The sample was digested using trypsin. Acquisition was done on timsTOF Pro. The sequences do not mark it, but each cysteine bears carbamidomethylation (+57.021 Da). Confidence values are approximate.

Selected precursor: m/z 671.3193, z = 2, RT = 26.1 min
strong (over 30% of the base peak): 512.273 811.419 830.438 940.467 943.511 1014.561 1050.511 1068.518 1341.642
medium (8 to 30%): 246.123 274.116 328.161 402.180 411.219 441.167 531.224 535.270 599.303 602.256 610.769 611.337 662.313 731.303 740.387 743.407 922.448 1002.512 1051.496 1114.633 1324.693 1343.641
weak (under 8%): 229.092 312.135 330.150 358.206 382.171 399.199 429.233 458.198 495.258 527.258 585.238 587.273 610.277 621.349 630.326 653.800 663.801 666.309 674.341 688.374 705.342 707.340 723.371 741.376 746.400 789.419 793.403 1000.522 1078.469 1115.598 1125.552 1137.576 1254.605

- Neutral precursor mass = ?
  1340.624 Da, the result of (m/z minus 1.00728) times 2.

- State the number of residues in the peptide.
  11 residues in total.

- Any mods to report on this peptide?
  No reportable modification.

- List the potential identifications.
  SWQEAEVTTYK (confident)

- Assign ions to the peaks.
  - a2, 246.123
- b2, 274.116
- b3, 402.180
- y3, 411.219
- y4, 512.273
- b4, 531.224
- b5-NH3, 585.238
- b5, 602.256
- y5, 611.337
- precursor-H2O^2, 662.313
- b6, 731.303
- y6, 740.387
- y7-H2O, 793.403
- y7, 811.419
- y8-H2O, 922.448
- y8, 940.467
- y9-H2O, 1050.511
- y9-NH3, 1051.496
- y9, 1068.518
- y10, 1254.605
- precursor, 1341.642